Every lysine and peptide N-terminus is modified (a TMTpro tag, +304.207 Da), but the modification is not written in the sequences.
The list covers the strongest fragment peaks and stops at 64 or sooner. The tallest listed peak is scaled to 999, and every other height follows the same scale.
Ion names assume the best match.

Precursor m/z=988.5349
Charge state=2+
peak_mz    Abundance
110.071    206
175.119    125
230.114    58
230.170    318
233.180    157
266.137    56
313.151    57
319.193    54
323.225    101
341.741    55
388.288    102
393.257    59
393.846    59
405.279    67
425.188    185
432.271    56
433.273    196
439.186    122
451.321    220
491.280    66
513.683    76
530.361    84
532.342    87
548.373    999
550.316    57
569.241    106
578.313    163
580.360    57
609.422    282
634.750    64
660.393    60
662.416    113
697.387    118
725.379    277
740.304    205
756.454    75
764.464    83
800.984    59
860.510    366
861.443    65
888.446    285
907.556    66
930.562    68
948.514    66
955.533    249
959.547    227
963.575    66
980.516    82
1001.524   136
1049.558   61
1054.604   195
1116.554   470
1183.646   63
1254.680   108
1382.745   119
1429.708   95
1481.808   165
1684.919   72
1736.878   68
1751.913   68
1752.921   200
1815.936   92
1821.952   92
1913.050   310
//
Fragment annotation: {"internal PTN": 313.151, "y1": 451.321, "b2": 491.280, "y2-H2O": 530.361, "y2": 548.373, "a3": 550.316, "b3": 578.313, "y3": 662.416, "a4": 697.387, "b4": 725.379, "y5": 860.510, "b5": 888.446, "b6": 1001.524, "b7": 1116.554}
Interpretation: EGSFYLDPTNPK, secure, 99%
Mods: only the fixed ones
Elemental formula: C78[13C]14H140N16[15N]4O27
Mass error: +0.2 ppm
Matched intensity: 37%
Cleavages seen: 9 of 11
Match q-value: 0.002

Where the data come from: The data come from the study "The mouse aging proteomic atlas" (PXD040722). The sample analysed here came from Mus musculus. Sample conditions: strain: C57BL/6J; genotype: wild type; mixed in run: ages 6, 15, 24 and 30 months. The digesting enzyme was trypsin. Instrument of acquisition: Orbitrap Fusion Lumos.